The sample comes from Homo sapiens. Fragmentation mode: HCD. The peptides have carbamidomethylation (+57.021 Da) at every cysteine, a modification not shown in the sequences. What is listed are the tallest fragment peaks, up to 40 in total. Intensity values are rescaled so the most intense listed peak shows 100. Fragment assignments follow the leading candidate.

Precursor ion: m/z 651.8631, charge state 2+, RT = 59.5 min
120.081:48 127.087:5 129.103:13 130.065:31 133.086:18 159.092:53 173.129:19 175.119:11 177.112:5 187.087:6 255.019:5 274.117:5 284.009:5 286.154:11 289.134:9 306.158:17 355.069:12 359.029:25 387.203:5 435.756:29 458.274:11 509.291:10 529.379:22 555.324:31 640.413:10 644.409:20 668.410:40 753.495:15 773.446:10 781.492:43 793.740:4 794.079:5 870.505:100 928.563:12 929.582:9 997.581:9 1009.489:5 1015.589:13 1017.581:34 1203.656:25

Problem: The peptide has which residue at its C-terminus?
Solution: Residue: arginine (R).

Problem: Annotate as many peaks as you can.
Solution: 175.119: y1, 529.379: y4, 644.409: y5, 773.446: y6, 870.505: y7, 435.756: y7^2, 1017.581: y8, 509.291: y8^2, 1203.656: y9, 286.154: b2, 120.081: imm. F, 159.092: imm. W

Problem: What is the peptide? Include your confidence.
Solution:
#1 VWFPEDIKIR	firm

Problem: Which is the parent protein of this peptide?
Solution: ADP-ribosylation factor-binding protein GGA2 (GGA2, Q9UJY4), residues 140 to 149.